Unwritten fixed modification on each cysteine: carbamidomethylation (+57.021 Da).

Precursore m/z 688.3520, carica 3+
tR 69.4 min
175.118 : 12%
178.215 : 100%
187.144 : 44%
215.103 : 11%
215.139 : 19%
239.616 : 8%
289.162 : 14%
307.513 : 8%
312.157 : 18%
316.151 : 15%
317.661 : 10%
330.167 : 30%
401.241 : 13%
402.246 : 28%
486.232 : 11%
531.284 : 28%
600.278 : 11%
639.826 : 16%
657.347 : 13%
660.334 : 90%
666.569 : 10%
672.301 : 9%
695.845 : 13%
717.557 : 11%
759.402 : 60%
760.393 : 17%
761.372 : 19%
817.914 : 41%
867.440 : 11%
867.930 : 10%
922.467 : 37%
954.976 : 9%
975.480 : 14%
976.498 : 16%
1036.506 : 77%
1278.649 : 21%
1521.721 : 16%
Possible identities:
1. ITDVLDQK[+114.0429]NYVEELNR	99%
PTMs: a diglycine remnant of ubiquitin on K8; Calculated mass: 2062.0331 Da; Bond coverage: 15 of 15; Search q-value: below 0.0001; Protein: RUN and FYVE domain-containing protein 1 (RUFY1, Q96T51); Position in protein: 301-316; Precursor neutral mass: 2062.034 Da
Annotation: y1 (175.118), a2 (187.144), int(DV) (215.103), b2 (215.139), y2 (289.162), b3-H2O (312.157), int(TDV) (316.151), b3 (330.167), y3 (402.246), int(DQK[+114.0429]) (486.232), y4 (531.284), int(DQK[+114.0429]N) (600.278), y9++ (639.826), b6 (657.347), y5 (660.334), y6 (759.402), y11++ (761.372), y12++ (817.914), y13++ (867.440), y7 (922.467), y15++ (975.480), y8 (1036.506), y9 (1278.649), y11 (1521.721)

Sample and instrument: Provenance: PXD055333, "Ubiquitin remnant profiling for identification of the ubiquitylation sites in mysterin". Biological source: Homo sapiens. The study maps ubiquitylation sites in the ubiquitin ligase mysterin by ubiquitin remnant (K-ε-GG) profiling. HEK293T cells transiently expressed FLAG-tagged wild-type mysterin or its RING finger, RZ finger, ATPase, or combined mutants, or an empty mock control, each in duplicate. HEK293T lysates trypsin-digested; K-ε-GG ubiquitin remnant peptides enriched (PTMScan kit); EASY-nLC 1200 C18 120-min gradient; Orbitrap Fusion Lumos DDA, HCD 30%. The sample: strain: HEK293T; material: cells; genotype: mysterin ATPase mutant (K2426A/K2775A) overexpression; extract: K-ε-GG ubiquitin remnant peptide enrichment. Cleavage enzyme: trypsin. Run on Orbitrap Fusion Lumos, fragmented with HCD.